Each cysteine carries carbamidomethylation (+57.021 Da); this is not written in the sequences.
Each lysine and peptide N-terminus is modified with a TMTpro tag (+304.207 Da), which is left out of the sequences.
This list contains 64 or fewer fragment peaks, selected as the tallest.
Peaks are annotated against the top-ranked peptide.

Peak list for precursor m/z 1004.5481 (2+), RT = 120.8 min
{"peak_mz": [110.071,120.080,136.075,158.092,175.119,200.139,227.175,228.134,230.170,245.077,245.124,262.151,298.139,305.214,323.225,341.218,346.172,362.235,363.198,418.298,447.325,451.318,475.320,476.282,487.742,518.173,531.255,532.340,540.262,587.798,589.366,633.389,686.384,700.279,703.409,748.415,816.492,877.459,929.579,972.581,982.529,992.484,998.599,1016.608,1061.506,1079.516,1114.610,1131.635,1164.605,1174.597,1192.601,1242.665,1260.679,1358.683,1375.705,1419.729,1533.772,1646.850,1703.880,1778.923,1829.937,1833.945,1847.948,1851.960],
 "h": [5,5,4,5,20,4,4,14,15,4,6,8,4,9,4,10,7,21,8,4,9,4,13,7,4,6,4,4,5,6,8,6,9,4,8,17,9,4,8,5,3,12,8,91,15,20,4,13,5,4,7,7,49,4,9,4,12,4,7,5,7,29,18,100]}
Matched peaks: y1 = 175.119; y2 = 262.151; y3 = 363.198; y4 = 476.282; y5 = 589.366; y6 = 703.409; y7 = 816.492; y8 = 929.579; y9 = 1016.608; y10 = 1131.635; y11 = 1260.679; y12 = 1375.705; y14 = 1533.772; y15 = 1646.850; b1 = 362.235; b2 = 475.320; b3 = 532.340; b4 = 633.389; b5 = 748.415; b6 = 877.459; b7 = 992.484; b8 = 1079.516; b9 = 1192.601; b11 = 1419.729; y1-NH3 = 158.092; y2-NH3 = 245.124; y3-NH3 = 346.172; y6-NH3 = 686.384; y9-H2O = 998.599; y10-NH3 = 1114.610; y11-H2O = 1242.665; y12-NH3 = 1358.683; b8-H2O = 1061.506; b9-H2O = 1174.597; a2 = 447.325; a9 = 1164.605; internal LN-CO = 200.139; internal IL = 227.175; internal LN = 228.134; internal DE = 245.077; internal ILN = 341.218; tag ion = 305.214
What it could be:
1. GLGTDEDSILNLLTSR: 99%
Mods: only the fixed ones
Chemical formula: C79[13C]7H147N21[15N]2O31
Calculated monoisotopic mass: 2007.0809 Da
Precursor mass error: +0.4 ppm
Backbone bonds with an ion: 15 of 15
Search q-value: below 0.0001
Source protein: Annexin A5 (Anxa5, P48036)
Protein's organism: Mus musculus
Precursor neutral mass: 2007.082 Da

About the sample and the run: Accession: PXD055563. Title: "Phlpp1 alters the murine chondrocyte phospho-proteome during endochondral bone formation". Species: Mus musculus. Sample details: material: chondrocytes; extract: total protein (unenriched); fraction: 06. Proteins were proteolysed with trypsin. Data were collected on Orbitrap Fusion Lumos.